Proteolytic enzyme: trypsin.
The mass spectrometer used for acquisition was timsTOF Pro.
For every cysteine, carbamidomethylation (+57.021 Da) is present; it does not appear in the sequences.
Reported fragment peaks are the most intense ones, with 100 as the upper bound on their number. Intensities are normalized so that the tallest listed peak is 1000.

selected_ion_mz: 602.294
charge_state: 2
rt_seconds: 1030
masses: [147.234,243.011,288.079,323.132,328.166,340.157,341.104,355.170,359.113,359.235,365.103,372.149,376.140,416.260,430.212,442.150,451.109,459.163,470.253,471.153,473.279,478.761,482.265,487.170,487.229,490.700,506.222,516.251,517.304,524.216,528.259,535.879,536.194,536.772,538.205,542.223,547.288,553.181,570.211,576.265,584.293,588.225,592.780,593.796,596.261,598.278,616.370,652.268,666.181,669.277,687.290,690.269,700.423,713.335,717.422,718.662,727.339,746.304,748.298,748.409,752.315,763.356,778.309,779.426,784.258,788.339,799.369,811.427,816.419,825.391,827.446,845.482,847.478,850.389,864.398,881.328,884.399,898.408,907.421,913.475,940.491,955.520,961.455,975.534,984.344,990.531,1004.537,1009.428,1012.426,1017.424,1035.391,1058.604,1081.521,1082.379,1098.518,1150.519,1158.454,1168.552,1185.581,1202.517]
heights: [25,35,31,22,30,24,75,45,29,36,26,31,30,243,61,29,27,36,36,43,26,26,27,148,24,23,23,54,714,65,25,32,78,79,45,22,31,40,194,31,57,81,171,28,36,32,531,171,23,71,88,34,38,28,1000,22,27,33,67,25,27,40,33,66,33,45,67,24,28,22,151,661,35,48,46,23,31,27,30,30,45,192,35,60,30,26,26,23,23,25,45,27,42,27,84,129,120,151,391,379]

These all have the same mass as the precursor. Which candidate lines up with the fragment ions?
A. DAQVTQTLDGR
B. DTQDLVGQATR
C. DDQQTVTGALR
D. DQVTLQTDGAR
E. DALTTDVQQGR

(C)
Count the b and y ions that match: 0 for A, 0 for B, 11 for C, 0 for D and 0 for E.

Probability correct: 99%
Fragment matches:
341.104 b3-H2O
359.113 b3
359.235 y3
372.149 DQQ internal
416.260 y4
478.761 y9-NH3++
487.170 b4
517.304 y5
570.211 b5-H2O
588.225 b5
593.796 precursor-NH3++
616.370 y6
669.277 b6-H2O
687.290 b6
717.422 y7
788.339 b7
845.482 y8
898.408 b9-H2O
955.520 y9-H2O